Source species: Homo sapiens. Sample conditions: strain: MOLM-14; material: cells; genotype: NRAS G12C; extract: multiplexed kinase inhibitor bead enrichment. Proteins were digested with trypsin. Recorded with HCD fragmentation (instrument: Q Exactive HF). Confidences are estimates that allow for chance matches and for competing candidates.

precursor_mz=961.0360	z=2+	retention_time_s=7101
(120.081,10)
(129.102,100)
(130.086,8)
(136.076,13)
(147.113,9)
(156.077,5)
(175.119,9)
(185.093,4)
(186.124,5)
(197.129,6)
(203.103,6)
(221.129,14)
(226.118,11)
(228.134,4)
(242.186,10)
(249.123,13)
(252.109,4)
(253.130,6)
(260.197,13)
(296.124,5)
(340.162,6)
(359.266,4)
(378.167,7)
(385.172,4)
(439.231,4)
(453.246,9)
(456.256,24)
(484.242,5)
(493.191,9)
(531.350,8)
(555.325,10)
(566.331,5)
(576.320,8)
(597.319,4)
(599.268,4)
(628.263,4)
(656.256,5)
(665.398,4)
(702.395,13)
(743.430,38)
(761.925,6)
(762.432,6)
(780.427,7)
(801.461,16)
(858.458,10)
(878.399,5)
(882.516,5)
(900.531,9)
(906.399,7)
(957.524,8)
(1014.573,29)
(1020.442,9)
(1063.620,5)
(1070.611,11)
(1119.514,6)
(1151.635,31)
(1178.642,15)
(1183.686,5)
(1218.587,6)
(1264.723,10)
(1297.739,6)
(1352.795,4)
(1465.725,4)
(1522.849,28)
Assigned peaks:
  129.10 y1-H2O
  130.09 y1-NH3
  147.11 y1
  242.19 y2-H2O
  260.20 y2
  340.16 internal PQN
  359.27 y3
  385.17 internal PDTA
  453.25 internal PQNL
  484.24 internal PDTAV
  531.35 y5
  566.33 internal PQNLL
  665.40 internal PQNLLV
  743.43 y7
  761.93 y14²⁺
  762.43 y14²⁺ M+1
  858.46 y8
  882.52 y16²⁺
  957.52 y9
  1063.62 b9
  1070.61 y10
  1178.64 b10
  1183.69 y11
  1297.74 y12
  1522.85 y14
Interpretation: (ac)-DIKPQNLLVDPDTAVLK [85%]
PTMs: acetylation on the N-terminus; Calculated monoisotopic mass: 1920.0568 Da; Matched intensity: 49%; Cleavages seen: 12 of 16; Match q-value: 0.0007; From protein: Glycogen synthase kinase-3 alpha (GSK3A, P49840); Observed mass: 1920.057 Da; Order taken from the database: I2-K3, P4-Q5, P11-D12, T13-A14